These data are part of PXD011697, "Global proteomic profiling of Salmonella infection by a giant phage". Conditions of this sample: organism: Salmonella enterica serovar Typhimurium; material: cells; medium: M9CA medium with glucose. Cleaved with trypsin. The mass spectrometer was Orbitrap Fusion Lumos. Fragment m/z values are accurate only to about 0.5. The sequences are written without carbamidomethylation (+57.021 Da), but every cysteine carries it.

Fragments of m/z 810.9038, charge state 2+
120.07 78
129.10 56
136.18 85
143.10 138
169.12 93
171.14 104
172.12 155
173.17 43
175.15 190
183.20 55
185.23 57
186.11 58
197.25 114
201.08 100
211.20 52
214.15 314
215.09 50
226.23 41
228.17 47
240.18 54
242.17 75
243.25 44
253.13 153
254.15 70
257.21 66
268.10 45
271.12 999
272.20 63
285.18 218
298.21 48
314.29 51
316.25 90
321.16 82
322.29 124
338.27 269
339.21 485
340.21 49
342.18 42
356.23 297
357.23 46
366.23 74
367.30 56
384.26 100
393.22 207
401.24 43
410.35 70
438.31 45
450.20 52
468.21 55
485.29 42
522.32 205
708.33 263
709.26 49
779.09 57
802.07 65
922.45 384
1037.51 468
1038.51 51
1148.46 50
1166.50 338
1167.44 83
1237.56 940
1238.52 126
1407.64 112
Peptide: VNGIAEDLTWEAFR
Estimated probability: 99%
Alternative assignments: none found
Chemical formula: C73H109N19O23
Theoretical neutral mass: 1619.7944 Da
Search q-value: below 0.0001
Precursor neutral mass: 1619.793 Da
Order not shown by the fragments: V1-N2, L8-T9
Fragment ions: 175.15 y(1) | 322.29 y(2) | 393.22 y(3) | 522.32 y(4) | 708.33 y(5) | 922.45 y(7) | 1037.51 y(8) | 1166.50 y(9) | 1237.56 y(10) | 1407.64 y(12) | 214.15 b(2) | 271.12 b(3) | 384.26 b(4) | 1148.46 y(9)-H2O | 253.13 b(3)-H2O | 366.23 b(4)-H2O | 438.31 b(5)-NH3 | 186.11 a(2) | 356.23 a(4) | 802.07 p-H2O 2+ | 120.07 imm(F) | 709.26 y(5) isotope | 1038.51 y(8) isotope | 1167.44 y(9) isotope | 1238.52 y(10) isotope